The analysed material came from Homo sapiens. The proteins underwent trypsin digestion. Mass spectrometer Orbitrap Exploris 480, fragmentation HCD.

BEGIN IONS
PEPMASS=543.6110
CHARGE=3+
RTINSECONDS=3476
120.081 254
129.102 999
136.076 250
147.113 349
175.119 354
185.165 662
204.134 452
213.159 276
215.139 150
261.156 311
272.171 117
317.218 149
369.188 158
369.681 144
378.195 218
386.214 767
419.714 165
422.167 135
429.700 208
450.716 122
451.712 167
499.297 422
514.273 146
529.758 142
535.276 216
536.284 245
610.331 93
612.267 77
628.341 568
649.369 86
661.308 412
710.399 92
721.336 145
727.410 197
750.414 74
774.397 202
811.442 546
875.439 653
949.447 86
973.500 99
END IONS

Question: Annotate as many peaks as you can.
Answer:
- 175.119: y1 +R
- 386.214: y3 +PN
- 499.297: y4 +I
- 628.341: y5 +E
- 727.410: y6 +V
- 378.195: b6^2+
- 451.712: b7^2+ +M(+15.99)
- 369.188: y3-NH3
- 610.331: y5-H2O
- 369.681: b6-NH3^2+
- 120.081: immonium F

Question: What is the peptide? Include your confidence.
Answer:
- KFLHDNM(+15.99)VEIPNR: 0.99

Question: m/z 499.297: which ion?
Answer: m/z 499.297 is labelled y4, which refers to the last 4 residues (IPNR), charge 1+.